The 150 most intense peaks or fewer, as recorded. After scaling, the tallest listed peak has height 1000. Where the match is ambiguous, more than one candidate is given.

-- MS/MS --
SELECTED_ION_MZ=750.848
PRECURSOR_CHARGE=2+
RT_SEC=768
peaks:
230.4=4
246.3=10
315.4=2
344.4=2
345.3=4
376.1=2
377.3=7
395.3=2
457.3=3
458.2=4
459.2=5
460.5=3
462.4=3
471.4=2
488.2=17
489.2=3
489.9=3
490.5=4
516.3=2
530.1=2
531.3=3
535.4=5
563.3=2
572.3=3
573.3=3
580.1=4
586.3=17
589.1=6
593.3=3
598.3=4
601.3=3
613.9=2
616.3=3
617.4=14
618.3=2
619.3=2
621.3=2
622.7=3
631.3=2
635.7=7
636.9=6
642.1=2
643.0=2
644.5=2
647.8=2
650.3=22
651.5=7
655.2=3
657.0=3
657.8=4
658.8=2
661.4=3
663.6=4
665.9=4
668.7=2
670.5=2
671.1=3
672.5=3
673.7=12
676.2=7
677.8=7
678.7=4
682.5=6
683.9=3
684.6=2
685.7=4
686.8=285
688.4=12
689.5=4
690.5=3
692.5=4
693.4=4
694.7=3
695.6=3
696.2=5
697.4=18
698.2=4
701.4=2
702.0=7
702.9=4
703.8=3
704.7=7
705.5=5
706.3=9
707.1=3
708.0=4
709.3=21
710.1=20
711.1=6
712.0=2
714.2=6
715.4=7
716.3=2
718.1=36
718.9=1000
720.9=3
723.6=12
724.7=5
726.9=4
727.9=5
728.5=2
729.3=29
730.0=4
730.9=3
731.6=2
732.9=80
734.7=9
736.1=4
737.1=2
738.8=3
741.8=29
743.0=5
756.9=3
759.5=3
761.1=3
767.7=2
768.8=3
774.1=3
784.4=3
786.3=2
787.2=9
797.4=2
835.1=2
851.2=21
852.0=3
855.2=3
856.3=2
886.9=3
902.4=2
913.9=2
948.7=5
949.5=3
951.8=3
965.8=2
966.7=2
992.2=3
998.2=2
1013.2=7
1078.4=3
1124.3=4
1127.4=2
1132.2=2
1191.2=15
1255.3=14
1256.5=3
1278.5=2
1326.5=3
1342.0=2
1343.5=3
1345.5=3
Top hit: [TMT6plex]-M[Oxidation]SADM[Oxidation]SEIEAR 90%
Modifications: a TMT 6/10/11-plex tag on the N-terminus, oxidation on M1 and oxidation on M5; Molecular formula: C56[13C]4H102N15[15N]O24S2; Measured neutral mass: 1499.681 Da; Residues whose order the peaks leave open: M1-D4, M5-R11
Peaks accounted for:
650.3: b4
741.8: precursor-H2O++
851.2: y7
852.0: y7 isotope

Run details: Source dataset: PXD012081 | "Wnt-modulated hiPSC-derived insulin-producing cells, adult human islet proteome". Taxonomy: Homo sapiens. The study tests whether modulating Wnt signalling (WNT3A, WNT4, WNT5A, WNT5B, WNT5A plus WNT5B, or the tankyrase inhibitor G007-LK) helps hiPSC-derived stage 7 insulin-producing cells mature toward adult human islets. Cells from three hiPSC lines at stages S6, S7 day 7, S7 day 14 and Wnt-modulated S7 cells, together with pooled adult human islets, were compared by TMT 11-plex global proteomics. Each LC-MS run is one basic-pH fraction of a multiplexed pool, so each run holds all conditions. Experimental condition: run type: fraction series; material: hiPSC-derived pancreatic endocrine cells and adult pancreatic islets (mixed in TMT pool); extract: basic pH reversed-phase peptide fraction. Enzymatic digestion was performed using trypsin. Acquired on Orbitrap Fusion with CID. The fragment scans are low resolution (about ±0.5 m/z).